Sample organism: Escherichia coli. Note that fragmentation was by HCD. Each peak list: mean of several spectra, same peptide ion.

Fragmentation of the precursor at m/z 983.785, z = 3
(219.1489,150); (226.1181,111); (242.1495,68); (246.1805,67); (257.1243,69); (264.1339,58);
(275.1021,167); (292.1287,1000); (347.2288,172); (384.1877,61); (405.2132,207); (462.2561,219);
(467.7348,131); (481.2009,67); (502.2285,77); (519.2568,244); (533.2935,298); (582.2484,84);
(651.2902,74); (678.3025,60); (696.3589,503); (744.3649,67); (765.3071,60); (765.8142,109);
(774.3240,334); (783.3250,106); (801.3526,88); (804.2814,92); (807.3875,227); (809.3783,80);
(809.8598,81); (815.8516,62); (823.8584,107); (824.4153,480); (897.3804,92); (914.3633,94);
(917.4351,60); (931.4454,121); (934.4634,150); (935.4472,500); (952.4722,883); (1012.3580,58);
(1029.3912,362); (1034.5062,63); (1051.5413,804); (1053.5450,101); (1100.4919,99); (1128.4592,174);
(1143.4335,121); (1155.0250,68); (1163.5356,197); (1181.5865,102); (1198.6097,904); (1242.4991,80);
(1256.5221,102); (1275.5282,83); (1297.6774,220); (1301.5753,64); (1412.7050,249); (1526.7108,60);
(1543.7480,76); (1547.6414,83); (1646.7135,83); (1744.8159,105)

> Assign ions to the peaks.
{"246.18": "y2 +VK", "347.23": "y3 +T", "462.26": "y4 +D", "533.29": "y5 +A", "696.36": "y6 +Y", "824.42": "y7 +Q", "952.47": "y8 +Q", "1051.54": "y9 +V", "1198.61": "y10 +F", "1297.68": "y11 +V", "1412.71": "y12 +D", "1543.75": "y13 +M", "1744.82": "y15 +SN", "292.13": "b2 +YQ", "405.21": "b3 +L", "519.26": "b4 +N", "744.36": "b6 +PQ", "807.39": "y7-NH3", "934.46": "y8-H2O", "935.45": "y8-NH3", "467.73": "y8-H2O 2+", "1034.51": "y9-NH3", "1181.59": "y10-NH3", "1526.71": "y13-NH3", "275.10": "b2-NH3", "502.23": "b4-NH3", "1275.53": "b11-NH3", "264.13": "a2", "226.12": "int(PQ)", "242.15": "int(QL)", "257.12": "int(QQ)"}

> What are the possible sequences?
1) YQLNPQGMDT(cam)SNMDVFVQQYADTVK - almost certain, 99%

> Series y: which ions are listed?
y2, y3, y4, y5, y6, y7, y8, y9, y10, y11, y12, y13 and y15.

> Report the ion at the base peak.
m/z 292.1287 is identified as b2, representing the first 2 residues (YQ), charge 1+.

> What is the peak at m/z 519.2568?
What appears at m/z 519.2568 is b4, namely the first 4 residues (YQLN), charge 1+.